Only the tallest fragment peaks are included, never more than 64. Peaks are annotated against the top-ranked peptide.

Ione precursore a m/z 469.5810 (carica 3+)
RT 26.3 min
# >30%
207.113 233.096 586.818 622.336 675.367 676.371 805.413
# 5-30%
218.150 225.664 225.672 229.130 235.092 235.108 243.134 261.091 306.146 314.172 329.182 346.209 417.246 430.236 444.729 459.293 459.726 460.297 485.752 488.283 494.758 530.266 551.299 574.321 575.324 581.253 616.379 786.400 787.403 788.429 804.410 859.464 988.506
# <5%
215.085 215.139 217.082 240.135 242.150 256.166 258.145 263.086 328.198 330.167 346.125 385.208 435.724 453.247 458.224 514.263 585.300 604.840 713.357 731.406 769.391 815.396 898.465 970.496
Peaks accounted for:
| m/z | ion |
|---|---|
| 346.209 | y3 +AQK |
| 417.246 | y4 +A |
| 488.283 | y5 +A |
| 616.379 | y6 +K |
| 731.406 | y7 +D |
| 788.429 | y8 +G |
| 859.464 | y9 +A |
| 430.236 | y9 2+ |
| 988.506 | y10 +E |
| 494.758 | y10 2+ |
| 551.299 | y11 2+ +I |
| 586.818 | y12 2+ +A |
| 622.336 | y13 2+ +A |
| 235.108 | b2 +YA |
| 306.146 | b3 +A |
| 258.145 | y2-NH3 |
| 328.198 | y3-H2O |
| 329.182 | y3-NH3 |
| 970.496 | y10-H2O |
| 485.752 | y10-H2O 2+ |
| 530.266 | b5-H2O |
| 207.113 | a2 |
| 256.166 | int(AAI) |
| 314.172 | int(AIE) |
| 385.208 | int(AAIE) |
Call: YAAIEAGDKAAAQK
How sure: near certain, 99%
Modified residues: none | Share of listed intensity explained: 41% | Bond coverage: 11 of 13 | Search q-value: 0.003 | Observed mass: 1405.721 Da | Residues whose order the peaks leave open: A12-K14

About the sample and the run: Proteins were digested with trypsin. Instrument used: Orbitrap Exploris 480. Fragmentation used: HCD.